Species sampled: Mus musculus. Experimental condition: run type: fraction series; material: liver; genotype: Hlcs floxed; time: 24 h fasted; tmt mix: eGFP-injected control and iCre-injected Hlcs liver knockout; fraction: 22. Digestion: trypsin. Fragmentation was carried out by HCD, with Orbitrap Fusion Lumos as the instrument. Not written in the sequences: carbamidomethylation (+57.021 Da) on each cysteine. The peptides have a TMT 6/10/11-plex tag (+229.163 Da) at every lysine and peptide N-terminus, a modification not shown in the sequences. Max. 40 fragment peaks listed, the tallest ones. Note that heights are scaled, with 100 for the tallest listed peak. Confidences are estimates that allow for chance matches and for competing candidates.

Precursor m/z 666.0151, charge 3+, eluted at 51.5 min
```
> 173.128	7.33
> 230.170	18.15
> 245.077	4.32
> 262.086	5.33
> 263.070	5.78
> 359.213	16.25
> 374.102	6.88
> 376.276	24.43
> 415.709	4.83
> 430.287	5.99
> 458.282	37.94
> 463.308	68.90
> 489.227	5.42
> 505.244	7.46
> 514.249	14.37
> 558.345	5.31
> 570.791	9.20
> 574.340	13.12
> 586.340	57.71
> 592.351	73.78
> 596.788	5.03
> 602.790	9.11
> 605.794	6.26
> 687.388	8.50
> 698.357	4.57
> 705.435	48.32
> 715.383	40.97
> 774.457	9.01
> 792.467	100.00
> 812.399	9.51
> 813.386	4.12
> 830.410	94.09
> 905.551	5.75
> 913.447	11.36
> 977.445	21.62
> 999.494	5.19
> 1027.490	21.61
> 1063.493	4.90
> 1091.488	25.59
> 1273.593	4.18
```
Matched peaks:
mz,ion
376.28,y1
463.31,y2
592.35,y3
705.44,y4
792.47,y5
905.55,y6
359.21,b1
458.28,b2
586.34,b3
715.38,b4
830.41,b5
977.45,b6
1091.49,b7
574.34,y3-H2O
774.46,y5-H2O
698.36,b4-NH3
812.40,b5-H2O
813.39,b5-NH3
913.45,b6-CH4SO
1027.49,b7-CH4SO
1273.59,b9-H2O
430.29,a2
558.35,a3
687.39,a4
1063.49,a7
245.08,int ED
262.09,int M[+15.9949]N
263.07,int DM[+15.9949]
230.17,whole tag
Best candidate: EVQEDM[+15.9949]NLSLESK
Assignment confidence: 0.99
Monoisotopic mass: 1995.0236 Da | Precursor error: -0.1 ppm | Intensity explained: 90% | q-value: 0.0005 | From protein: Cytochrome P450 7B1 (Cyp7b1, Q60991) | Location: 369-381 | Species: Mus musculus | Measured neutral mass: 1995.023 Da | Stretches of unproven order: none